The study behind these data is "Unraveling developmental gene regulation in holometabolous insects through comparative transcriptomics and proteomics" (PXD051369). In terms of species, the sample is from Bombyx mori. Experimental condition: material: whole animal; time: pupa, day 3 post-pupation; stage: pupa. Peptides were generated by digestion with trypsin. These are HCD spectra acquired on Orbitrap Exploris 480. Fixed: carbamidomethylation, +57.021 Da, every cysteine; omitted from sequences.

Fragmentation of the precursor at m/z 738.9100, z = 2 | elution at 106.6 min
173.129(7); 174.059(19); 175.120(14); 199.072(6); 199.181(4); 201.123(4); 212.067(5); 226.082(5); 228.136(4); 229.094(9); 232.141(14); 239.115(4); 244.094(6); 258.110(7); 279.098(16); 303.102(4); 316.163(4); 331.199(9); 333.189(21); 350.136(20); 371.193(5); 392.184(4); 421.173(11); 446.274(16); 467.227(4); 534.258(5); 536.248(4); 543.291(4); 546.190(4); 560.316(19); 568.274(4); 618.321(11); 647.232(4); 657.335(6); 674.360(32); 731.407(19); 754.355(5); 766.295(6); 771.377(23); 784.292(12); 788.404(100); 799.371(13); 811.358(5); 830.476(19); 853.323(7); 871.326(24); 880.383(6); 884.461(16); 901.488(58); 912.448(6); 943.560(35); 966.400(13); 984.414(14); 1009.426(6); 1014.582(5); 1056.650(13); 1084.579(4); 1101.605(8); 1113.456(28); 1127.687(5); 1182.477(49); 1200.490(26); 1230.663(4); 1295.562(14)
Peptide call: YDAAILVLSENLR
Match probability: 0.99
Molecular formula: C66H109N17O21; Mass error: +4.8 ppm; Matched intensity: 20%; Bond coverage: 8 of 12; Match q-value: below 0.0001
Fragment matches:
173.129(7) = unassigned; 174.059(19) = unassigned; 175.120(14) = y1; 199.072(6) = unassigned; 199.181(4) = unassigned; 201.123(4) = unassigned; 212.067(5) = unassigned; 226.082(5) = unassigned; 228.136(4) = unassigned; 229.094(9) = unassigned; 232.141(14) = unassigned; 239.115(4) = unassigned; 244.094(6) = unassigned; 258.110(7) = unassigned; 279.098(16) = b2; 303.102(4) = unassigned; 316.163(4) = unassigned; 331.199(9) = unassigned; 333.189(21) = unassigned; 350.136(20) = b3; 371.193(5) = unassigned; 392.184(4) = unassigned; 421.173(11) = b4; 446.274(16) = unassigned; 467.227(4) = unassigned; 534.258(5) = b5; 536.248(4) = unassigned; 543.291(4) = unassigned; 546.190(4) = unassigned; 560.316(19) = unassigned; 568.274(4) = unassigned; 618.321(11) = y5; 647.232(4) = unassigned; 657.335(6) = unassigned; 674.360(32) = unassigned; 731.407(19) = y6; 754.355(5) = unassigned; 766.295(6) = unassigned; 771.377(23) = unassigned; 784.292(12) = unassigned; 788.404(100) = unassigned; 799.371(13) = unassigned; 811.358(5) = unassigned; 830.476(19) = y7; 853.323(7) = unassigned; 871.326(24) = unassigned; 880.383(6) = unassigned; 884.461(16) = unassigned; 901.488(58) = unassigned; 912.448(6) = unassigned; 943.560(35) = y8; 966.400(13) = unassigned; 984.414(14) = unassigned; 1009.426(6) = unassigned; 1014.582(5) = unassigned; 1056.650(13) = y9; 1084.579(4) = unassigned; 1101.605(8) = unassigned; 1113.456(28) = unassigned; 1127.687(5) = y10; 1182.477(49) = unassigned; 1200.490(26) = unassigned; 1230.663(4) = unassigned; 1295.562(14) = unassigned